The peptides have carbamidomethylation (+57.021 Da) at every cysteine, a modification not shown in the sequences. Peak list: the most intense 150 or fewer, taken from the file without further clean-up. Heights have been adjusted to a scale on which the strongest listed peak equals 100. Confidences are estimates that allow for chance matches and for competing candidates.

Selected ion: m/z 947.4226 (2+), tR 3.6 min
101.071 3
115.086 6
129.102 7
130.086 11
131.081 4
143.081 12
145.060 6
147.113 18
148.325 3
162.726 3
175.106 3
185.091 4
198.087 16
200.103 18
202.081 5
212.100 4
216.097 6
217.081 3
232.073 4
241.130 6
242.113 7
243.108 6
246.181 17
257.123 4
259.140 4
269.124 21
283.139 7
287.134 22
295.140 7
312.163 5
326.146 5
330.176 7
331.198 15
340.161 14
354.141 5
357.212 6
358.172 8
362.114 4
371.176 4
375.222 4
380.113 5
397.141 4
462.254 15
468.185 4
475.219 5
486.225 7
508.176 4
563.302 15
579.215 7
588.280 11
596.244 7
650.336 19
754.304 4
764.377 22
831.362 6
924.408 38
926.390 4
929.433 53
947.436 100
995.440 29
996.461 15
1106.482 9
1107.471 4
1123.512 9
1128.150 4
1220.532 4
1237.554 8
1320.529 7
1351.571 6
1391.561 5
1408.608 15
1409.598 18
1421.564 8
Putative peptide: AAGSAQGNNQACNSTSEVK, near certain, 99%
Mods: only the fixed ones
Chemical formula: C72H120N26O32S
Theoretical neutral mass: 1892.8283 Da
Cleavages seen: 16 of 18
Marked peaks: y1 at 147.113, y2 at 246.181, y3 at 375.222, y4 at 462.254, y5 at 563.302, y6 at 650.336, y7 at 764.377, y8 at 924.408, y9 at 995.440, y10 at 1123.512, y11 at 1237.554, y13 at 1408.608, b2 at 143.081, b3 at 200.103, b4 at 287.134, b5 at 358.172, b6 at 486.225, y1-H2O at 129.102, y1-NH3 at 130.086, y3-H2O at 357.212, y10-NH3 at 1106.482, b4-H2O at 269.124, b5-H2O at 340.161, b9-NH3 at 754.304, a2 at 115.086, a4 at 259.140, a5 at 330.176, int. GS at 145.060, int. AGS-H2O at 198.087, int. NS at 202.081, int. AGS at 216.097, int. SE at 217.081, int. AC at 232.073, int. NQ at 243.108, int. AQG at 257.123, int. CNS at 362.114, imm. Q at 101.071

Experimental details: The enzyme used for digestion was trypsin. Recorded on Orbitrap Fusion Lumos.